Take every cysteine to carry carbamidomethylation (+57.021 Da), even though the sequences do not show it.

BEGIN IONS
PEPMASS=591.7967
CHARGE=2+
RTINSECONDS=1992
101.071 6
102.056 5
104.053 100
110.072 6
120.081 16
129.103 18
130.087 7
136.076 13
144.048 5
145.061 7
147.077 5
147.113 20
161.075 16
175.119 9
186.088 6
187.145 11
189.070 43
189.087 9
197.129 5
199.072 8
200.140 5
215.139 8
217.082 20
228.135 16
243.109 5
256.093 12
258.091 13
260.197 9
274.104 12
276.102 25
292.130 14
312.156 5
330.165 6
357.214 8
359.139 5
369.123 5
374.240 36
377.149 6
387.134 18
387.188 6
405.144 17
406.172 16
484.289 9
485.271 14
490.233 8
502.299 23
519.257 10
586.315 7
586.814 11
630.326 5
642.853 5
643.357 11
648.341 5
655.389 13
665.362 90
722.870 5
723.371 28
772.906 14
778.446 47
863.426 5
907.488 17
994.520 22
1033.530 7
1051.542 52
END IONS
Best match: MGSEIYQNLK (prob. 0.99)
Modifications: none | Formula: C51H83N13O17S | Calculated mass: 1181.5751 Da | Precursor mass error: +3.2 ppm | Backbone bonds with an ion: 9 of 9 | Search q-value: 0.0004 | Source protein: Enolase (LOC116297526, A0A6P8I1G4) | Residues: 230-239 | Observed mass: 1181.579 Da | Residues whose order the peaks leave open: none
Peak labels: [(101.071, "imm Q"), (102.056, "imm E"), (104.053, "imm M"), (129.103, "y1-18"), (130.087, "y1-17"), (136.076, "imm Y"), (145.061, "int(GS)"), (147.113, "y1"), (161.075, "a2"), (189.070, "b2"), (189.087, "int(SE-28)"), (199.072, "int(SE-18)"), (200.140, "int(NL-28)"), (217.082, "int(SE)"), (228.135, "int(NL)"), (243.109, "int(QN)"), (256.093, "int(GSE-18)"), (258.091, "b3-18"), (260.197, "y2"), (274.104, "int(GSE)"), (276.102, "b3"), (292.130, "int(YQ)"), (312.156, "int(SEI-18)"), (330.165, "int(SEI)"), (357.214, "y3-17"), (374.240, "y3"), (377.149, "a4"), (387.134, "b4-18"), (387.188, "int(GSEI)"), (405.144, "b4"), (406.172, "int(YQN)"), (484.289, "y4-18"), (485.271, "y4-17"), (502.299, "y4"), (519.257, "int(IYQN)"), (648.341, "y5-17"), (665.362, "y5"), (778.446, "y6"), (907.488, "y7"), (994.520, "y8"), (1033.530, "y9-18"), (1051.542, "y9")]

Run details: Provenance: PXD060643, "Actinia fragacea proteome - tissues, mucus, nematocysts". The sample under study is from Actinia fragacea. Experimental condition: extract: SDT buffer protein extract, trypsin digest. Enzyme used for proteolysis: trypsin. MS instrument: Q Exactive HF | fragmentation: HCD.